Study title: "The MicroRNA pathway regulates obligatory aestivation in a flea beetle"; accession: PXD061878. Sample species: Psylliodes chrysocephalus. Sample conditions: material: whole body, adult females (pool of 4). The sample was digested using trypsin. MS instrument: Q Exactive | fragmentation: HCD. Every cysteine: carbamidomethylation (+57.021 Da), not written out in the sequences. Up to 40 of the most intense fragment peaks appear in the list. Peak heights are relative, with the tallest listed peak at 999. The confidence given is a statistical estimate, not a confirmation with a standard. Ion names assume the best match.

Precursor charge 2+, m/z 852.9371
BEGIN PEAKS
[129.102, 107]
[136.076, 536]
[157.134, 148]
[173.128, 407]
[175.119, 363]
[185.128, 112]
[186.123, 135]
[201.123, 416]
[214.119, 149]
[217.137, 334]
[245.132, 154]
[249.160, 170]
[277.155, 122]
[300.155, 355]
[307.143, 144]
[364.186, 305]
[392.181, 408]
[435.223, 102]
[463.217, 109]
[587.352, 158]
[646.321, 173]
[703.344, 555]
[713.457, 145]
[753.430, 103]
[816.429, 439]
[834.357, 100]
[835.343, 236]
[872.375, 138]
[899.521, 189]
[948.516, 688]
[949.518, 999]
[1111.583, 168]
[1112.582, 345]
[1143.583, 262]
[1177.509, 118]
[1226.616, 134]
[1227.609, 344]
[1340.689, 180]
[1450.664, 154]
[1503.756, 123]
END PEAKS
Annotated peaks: y2 (307.143); y5 (646.321); y6 (703.344); y7 (816.429); y10 (1143.583); b2 (185.128); b3 (300.155); b4 (463.217); y1-H2O (129.102); a2 (157.134); a4 (435.223); IDY internal (392.181); Imm-Y (136.076)
Peptide call: AIDYVNNVIGPELCK - secure
Modified residues: only the fixed ones; Formula: C75H121N19O24S; Monoisotopic mass: 1703.8553 Da; Error: +2.6 ppm; Explained intensity: 33%; Measured neutral mass: 1703.860 Da; Order taken from the database: A1-I2, N6-V8, P11-L13, C14-K15